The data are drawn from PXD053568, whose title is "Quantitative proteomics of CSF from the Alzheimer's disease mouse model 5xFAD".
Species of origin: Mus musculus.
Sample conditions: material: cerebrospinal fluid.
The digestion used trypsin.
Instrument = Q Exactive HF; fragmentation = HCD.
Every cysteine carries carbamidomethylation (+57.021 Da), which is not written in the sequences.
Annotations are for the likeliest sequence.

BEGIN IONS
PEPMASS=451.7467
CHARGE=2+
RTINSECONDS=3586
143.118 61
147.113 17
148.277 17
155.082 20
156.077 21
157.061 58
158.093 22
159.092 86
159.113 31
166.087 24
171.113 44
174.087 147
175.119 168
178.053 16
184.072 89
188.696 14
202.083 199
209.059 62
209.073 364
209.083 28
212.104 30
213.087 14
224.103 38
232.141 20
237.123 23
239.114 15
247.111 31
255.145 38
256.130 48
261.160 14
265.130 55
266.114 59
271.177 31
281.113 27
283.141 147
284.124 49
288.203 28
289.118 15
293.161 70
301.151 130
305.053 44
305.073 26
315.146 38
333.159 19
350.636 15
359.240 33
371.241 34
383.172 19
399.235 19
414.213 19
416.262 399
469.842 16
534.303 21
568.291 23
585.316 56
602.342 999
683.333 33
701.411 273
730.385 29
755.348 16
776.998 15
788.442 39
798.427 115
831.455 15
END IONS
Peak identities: {"175.119": "y1+", "288.203": "y2+", "359.240": "y3+", "416.262": "y4+", "602.342": "y5+", "701.411": "y6+", "788.442": "y7+", "202.083": "b2+", "301.151": "b3+", "158.093": "y1-NH3+", "271.177": "y2-NH3+", "399.235": "y4-NH3+", "585.316": "y5-NH3+", "293.161": "y5-NH3++", "184.072": "b2-H2O+", "283.141": "b3-H2O+", "284.124": "b3-NH3+", "174.087": "a2+", "315.146": "int(WGA)", "414.213": "int(VWGA)", "159.092": "imm. W"}
Proposed peptides:
1. NSVWGALR (99%)
Modifications: none | Elemental formula: C40H63N13O11 | Precursor error: +2.0 ppm | Explained intensity: 65% | Organism: Mus musculus | Observed mass: 901.479 Da | Order taken from the database: none